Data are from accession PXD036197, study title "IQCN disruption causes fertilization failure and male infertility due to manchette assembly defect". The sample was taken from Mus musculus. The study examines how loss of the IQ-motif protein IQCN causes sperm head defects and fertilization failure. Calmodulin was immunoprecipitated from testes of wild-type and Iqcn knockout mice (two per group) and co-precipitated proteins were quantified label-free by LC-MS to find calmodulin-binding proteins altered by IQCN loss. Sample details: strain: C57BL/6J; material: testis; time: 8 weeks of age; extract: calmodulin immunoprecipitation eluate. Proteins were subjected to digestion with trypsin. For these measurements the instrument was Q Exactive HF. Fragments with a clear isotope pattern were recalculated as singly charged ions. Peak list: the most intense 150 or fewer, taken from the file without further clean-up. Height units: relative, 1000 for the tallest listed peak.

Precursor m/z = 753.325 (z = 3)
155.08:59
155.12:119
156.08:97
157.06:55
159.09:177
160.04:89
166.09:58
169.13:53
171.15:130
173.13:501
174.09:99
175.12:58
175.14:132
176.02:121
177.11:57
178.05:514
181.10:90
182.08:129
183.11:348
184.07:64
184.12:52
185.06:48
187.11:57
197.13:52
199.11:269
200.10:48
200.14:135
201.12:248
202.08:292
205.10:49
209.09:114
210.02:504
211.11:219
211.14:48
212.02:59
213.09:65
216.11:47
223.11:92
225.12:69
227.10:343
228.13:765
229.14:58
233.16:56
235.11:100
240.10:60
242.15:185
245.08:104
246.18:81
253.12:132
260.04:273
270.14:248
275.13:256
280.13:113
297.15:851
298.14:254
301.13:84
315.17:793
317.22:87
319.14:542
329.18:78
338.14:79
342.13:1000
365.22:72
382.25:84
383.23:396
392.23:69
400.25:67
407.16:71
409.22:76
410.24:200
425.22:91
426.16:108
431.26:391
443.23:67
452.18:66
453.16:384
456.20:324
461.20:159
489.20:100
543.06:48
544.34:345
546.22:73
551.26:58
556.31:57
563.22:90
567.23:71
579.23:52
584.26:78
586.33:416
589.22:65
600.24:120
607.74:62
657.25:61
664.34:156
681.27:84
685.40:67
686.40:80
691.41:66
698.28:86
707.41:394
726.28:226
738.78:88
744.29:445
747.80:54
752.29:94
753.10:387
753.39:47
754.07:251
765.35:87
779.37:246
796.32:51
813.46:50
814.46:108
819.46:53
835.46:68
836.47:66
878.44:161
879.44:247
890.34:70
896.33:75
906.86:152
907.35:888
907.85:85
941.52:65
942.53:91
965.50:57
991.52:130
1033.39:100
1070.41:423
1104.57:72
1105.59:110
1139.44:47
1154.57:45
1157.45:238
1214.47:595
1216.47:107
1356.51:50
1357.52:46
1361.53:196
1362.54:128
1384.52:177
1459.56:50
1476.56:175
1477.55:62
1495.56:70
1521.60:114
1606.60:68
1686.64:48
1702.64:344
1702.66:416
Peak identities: 182.08 (y1+ +Y) | 319.14 (y2+ +H) | 456.20 (y3+ +H) | 584.26 (y4+ +Q) | 744.29 (y5+ +C(cam)) | 907.35 (y6+ +Y) | 1070.41 (y7+ +Y) | 1157.45 (y8+ +S) | 579.23 (y8++) | 1214.47 (y9+ +G) | 607.74 (y9++) | 1361.53 (y10+ +F) | 681.27 (y10++) | 1476.56 (y11+ +D) | 738.78 (y11++) | 1702.66 (y13+ +PE) | 228.13 (b2+ +IN) | 315.17 (b3+ +S) | 556.31 (b5+ +LQ) | 301.13 (y2-H2O+) | 567.23 (y4-NH3+) | 1139.44 (y8-H2O+) | 906.86 (y14-H2O++) | 211.11 (b2-NH3+) | 297.15 (b3-H2O+) | 298.14 (b3-NH3+) | 410.24 (b4-H2O+) | 200.14 (a2+) | 329.18 (internal-SLQ) | 342.13 (internal-PED) | 407.16 (internal-DFGS) | 426.16 (internal-C(cam)QH) | 443.23 (internal-NSLQ) | 489.20 (internal-PEDF) | 546.22 (internal-PEDFG) | 589.22 (internal-YC(cam)QH) | 229.14 (b2+ isotope) | 1477.55 (y11+ isotope)
Hits:
- INSLQPEDFGSYYC(cam)QHHY | 99%
Modified residues: carbamidomethylation on C14
Chemical formula: C101H136N26O32S
Monoisotopic mass: 2256.9535 Da
Share of listed intensity explained: 40%
Precursor neutral mass: 2256.953 Da
Peptide ends: one end was not made by the enzyme
Stretches of unproven order: I1-N2, L4-Q5, P6-E7